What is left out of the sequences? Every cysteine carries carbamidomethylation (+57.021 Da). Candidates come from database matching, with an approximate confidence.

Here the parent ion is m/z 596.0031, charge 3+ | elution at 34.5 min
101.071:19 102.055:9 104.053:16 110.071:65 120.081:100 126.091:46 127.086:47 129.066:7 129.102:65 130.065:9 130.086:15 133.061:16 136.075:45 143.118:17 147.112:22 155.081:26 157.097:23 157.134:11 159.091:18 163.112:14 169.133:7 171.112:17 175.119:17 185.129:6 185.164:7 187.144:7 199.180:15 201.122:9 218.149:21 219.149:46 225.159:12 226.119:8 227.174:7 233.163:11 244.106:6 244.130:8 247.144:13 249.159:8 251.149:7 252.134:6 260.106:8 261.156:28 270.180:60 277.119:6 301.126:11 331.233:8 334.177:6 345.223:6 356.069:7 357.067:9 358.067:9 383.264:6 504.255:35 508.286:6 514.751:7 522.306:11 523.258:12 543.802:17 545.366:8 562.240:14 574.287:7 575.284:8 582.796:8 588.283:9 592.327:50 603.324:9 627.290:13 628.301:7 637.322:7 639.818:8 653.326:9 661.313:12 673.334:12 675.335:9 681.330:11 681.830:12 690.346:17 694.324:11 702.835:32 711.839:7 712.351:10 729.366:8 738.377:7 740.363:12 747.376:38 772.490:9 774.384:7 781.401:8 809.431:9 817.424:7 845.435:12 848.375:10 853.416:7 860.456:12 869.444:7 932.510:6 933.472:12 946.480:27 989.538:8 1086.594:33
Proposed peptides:
1. GVLLYGPPGCGK(ac)TLIAK, probability 99%
PTMs: acetylation on K12
Precursor error: +0.9 ppm
Intensity explained: 30%
Backbone bonds with an ion: 11 of 16
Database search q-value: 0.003
Fragment assignments:
- K(ac)-NH3 immonium, 126.091
- a2, 129.102
- y1-NH3, 130.086
- Y immonium, 136.075
- K(ac) immonium, 143.118
- y1, 147.112
- b2, 157.097
- y2-NH3, 201.122
- y2, 218.149
- int GPP, 252.134
- b3, 270.180
- y3, 331.233
- int LYG, 334.177
- b4, 383.264
- y10++, 543.802
- y5, 545.366
- y11++, 592.327
- y7, 772.490
- y9, 989.538
- y10, 1086.594

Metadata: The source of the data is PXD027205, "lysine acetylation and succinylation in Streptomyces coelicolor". The material is from Streptomyces coelicolor. Sample details: strain: M145; material: mycelium cells; medium: TSB with 50 mM glucose; time: log phase, 2 days. Digestion protease: trypsin. Data were collected with HCD fragmentation on Q Exactive HF-X.